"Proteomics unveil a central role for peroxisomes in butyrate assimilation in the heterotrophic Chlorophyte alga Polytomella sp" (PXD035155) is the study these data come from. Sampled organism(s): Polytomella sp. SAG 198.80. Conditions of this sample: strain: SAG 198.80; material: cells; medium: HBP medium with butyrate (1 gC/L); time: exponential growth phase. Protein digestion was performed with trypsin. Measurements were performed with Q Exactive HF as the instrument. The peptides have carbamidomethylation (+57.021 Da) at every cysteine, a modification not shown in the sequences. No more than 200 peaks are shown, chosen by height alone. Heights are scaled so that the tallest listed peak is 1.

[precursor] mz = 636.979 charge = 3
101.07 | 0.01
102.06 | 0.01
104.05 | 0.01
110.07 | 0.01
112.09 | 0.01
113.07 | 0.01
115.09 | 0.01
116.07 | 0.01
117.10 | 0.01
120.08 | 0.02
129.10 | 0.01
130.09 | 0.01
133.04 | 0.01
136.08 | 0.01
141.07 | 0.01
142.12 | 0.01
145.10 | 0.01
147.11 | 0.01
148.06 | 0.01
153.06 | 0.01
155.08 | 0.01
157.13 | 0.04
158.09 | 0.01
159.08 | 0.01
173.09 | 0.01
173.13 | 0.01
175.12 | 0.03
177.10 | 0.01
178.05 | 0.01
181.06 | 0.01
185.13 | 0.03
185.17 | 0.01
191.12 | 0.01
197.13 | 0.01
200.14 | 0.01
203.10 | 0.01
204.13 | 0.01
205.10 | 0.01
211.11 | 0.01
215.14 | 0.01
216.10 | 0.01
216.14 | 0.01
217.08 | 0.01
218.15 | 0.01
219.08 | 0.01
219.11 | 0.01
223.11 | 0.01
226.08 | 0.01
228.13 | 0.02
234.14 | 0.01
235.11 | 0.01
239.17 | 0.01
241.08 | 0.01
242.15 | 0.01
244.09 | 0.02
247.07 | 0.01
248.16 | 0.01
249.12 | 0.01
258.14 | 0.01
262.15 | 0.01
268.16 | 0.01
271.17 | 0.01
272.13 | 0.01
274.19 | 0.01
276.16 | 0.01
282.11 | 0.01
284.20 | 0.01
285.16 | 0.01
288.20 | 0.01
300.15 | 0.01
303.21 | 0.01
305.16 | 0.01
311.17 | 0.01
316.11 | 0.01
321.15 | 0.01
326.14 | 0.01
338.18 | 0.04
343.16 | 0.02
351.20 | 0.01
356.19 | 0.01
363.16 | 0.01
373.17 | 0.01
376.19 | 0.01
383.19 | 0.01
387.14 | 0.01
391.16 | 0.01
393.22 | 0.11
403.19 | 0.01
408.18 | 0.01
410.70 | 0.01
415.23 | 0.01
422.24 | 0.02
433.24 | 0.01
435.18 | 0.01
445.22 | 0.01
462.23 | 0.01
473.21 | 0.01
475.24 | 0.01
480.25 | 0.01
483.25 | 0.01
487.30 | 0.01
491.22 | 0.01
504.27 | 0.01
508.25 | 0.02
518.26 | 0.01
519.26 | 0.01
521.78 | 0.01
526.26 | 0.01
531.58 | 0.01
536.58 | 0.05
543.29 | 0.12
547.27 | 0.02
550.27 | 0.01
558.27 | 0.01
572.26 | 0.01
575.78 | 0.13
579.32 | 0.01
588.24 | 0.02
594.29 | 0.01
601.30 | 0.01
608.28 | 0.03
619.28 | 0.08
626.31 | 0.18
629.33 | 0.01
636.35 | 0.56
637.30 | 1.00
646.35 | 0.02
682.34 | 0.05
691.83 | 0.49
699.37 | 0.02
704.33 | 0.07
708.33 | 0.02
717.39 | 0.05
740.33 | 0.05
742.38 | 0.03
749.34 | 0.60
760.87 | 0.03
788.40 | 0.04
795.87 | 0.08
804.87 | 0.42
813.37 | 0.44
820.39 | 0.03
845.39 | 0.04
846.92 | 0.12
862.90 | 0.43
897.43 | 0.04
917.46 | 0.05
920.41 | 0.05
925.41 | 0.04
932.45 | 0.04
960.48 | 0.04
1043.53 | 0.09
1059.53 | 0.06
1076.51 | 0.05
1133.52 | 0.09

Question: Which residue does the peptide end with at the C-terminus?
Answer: Arginine, symbol R.

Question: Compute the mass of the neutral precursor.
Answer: 1907.915 Da = 3 × (m/z − 1.00728).

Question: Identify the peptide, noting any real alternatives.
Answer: AIVQDMTGGSSYRPPSSR (99%)

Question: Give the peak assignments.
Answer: [(101.07, "imm Q"), (104.05, "imm M"), (112.09, "imm R-NH3"), (136.08, "imm Y"), (141.07, "internal-TG-H2O"), (157.13, "a2"), (158.09, "y1-NH3"), (159.08, "internal-TG"), (175.12, "y1"), (185.13, "b2"), (200.14, "internal-VQ-CO"), (216.10, "internal-TGG"), (219.08, "internal-DM-CO"), (228.13, "internal-VQ"), (244.09, "internal-QD"), (247.07, "internal-DM"), (262.15, "y2"), (272.13, "internal-PSS"), (284.20, "b3"), (343.16, "internal-VQD"), (475.24, "y8^2"), (526.26, "y5-NH3"), (543.29, "y5"), (547.27, "y10^2"), (575.78, "y11^2"), (626.31, "y12^2"), (691.83, "y13^2"), (749.34, "y14^2"), (813.37, "y15^2"), (862.90, "y16^2"), (1076.51, "y10-NH3")]
Probable second peptide in the scan: LTAAEAAAAAAQSK, charge 2, m/z 637.34; its peaks: y1 147.11, b2 215.14, y4 433.24, y5 504.27, y7 646.35, y8 717.39